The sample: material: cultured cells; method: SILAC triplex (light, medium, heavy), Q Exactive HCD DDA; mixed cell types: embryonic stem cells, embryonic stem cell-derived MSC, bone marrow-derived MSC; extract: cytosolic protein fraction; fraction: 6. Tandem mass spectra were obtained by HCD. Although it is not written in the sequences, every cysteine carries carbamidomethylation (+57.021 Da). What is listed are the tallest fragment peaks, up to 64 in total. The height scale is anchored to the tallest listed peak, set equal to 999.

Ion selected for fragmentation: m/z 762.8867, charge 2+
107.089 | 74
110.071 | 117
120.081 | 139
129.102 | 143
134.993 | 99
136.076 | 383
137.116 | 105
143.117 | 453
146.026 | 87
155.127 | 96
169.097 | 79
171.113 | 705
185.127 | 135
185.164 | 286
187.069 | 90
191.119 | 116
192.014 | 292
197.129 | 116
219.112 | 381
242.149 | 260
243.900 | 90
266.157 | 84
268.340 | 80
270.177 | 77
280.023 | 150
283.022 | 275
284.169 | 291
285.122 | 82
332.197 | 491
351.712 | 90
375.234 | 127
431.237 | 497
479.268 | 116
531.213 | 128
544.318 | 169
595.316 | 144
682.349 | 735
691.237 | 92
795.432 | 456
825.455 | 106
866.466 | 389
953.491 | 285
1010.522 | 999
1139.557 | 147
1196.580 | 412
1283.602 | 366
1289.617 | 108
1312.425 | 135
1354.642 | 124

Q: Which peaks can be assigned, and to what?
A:
- 136.076: Y immonium
- 143.117: a2
- 171.113: b2
- 185.127: AI internal
- 187.069: GE internal
- 242.149: b3
- 375.234: y3
- 595.316: y5
- 682.349: y6
- 795.432: y7
- 866.466: y8
- 953.491: y9
- 1010.522: y10
- 1139.557: y11
- 1196.580: y12
- 1283.602: y13
- 1354.642: y14

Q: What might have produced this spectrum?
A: VAASGEGSAISGYLSR
Certainty: 0.99
Other possibilities: -

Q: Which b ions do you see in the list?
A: b2 and b3.